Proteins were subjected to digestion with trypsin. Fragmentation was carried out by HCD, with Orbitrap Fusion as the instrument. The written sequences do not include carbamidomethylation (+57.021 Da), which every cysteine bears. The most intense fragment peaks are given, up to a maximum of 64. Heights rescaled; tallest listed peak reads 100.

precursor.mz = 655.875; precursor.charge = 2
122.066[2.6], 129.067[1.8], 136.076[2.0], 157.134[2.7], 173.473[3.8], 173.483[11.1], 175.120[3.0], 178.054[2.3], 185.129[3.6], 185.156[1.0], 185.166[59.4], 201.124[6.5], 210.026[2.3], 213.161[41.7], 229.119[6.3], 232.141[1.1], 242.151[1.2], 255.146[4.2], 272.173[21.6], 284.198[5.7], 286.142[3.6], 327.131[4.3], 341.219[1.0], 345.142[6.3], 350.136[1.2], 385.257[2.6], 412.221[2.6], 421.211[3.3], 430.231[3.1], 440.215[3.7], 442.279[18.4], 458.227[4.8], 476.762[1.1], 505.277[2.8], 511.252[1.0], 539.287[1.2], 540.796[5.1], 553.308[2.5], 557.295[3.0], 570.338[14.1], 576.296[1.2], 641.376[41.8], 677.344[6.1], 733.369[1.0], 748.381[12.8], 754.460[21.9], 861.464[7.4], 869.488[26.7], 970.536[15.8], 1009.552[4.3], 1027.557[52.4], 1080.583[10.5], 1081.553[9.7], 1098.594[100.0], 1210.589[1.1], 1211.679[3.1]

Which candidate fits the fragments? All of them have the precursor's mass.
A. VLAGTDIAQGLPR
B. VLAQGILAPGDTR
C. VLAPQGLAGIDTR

Result: A, VLAGTDIAQGLPR. The counts of b and y ions that match are 15 for A, 6 for B and 6 for C.

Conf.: firm, 99%
Interpreted peaks: 1098.594 (y11), 185.166 (a2), 1027.557 (y10), 641.376 (y6), 213.161 (b2), 754.460 (y7), 272.173 (y2), 442.279 (y4), 970.536 (y9), 570.338 (y5), 1080.583 (y11-H2O), 201.124 (int. DI-CO), 345.142 (int. AGTD), 229.119 (int. DI), 284.198 (b3), 540.796 (y11-H2O++), 1009.552 (y10-H2O), 255.146 (y2-NH3), 185.129 (int. LA), 1211.679 (y12), 557.295 (b6), 175.120 (y1), 505.277 (y10-H2O++), 157.134 (int. LA-CO), 385.257 (y3), 553.308 (y5-NH3), 129.067 (int. AG), 539.287 (b6-H2O), 242.151 (int. LAG), 476.762 (y9-H2O++), 341.219 (b4)